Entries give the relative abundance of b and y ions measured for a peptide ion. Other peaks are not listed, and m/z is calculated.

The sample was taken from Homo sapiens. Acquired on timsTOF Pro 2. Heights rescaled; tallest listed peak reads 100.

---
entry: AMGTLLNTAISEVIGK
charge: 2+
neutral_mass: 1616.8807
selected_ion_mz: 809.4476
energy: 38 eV
ions:
  317.2183: 60  # y3
  361.1540: 37  # b4
  416.2867: 85  # y4
  474.2381: 82  # b5
  587.3221: 59  # b6
  632.3614: 30  # y6
  701.3651: 22  # b7
  745.4454: 63  # y7
  816.4825: 78  # y8
  873.4499: 21  # b9
  917.5302: 23  # y9
  986.5339: 25  # b10
  1031.5731: 100  # y10
  1073.5659: 38  # b11
  1144.6572: 27  # y11
  1257.7413: 40  # y12
  1415.8104: 42  # y14

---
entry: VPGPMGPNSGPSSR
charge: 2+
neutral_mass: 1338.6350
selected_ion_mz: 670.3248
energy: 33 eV
ions:
  254.1499: 43  # b3
  446.2358: 54  # y4
  482.2432: 40  # b5
  503.2572: 100  # y5
  539.2646: 47  # b6
  590.2892: 48  # y6
  704.3322: 35  # y7
  801.3849: 46  # y8
  858.4064: 87  # y9
  894.4138: 40  # b10
  989.4469: 8  # y10
  991.4666: 43  # b11
  1078.4987: 27  # b12
  1086.4996: 19  # y11
  1143.5211: 40  # y12
  1165.5306: 10  # b13
  1240.5739: 35  # y13

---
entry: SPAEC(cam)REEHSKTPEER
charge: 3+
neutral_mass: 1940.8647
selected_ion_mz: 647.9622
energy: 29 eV
ions:
  304.1616: 48  # y2
  530.2569: 39  # y4
  548.7275: 100  # b9²⁺
  631.3046: 87  # y5
  779.3574: 57  # y12²⁺
  846.4316: 46  # y7
  879.3972: 59  # y14²⁺
  884.3838: 76  # b15²⁺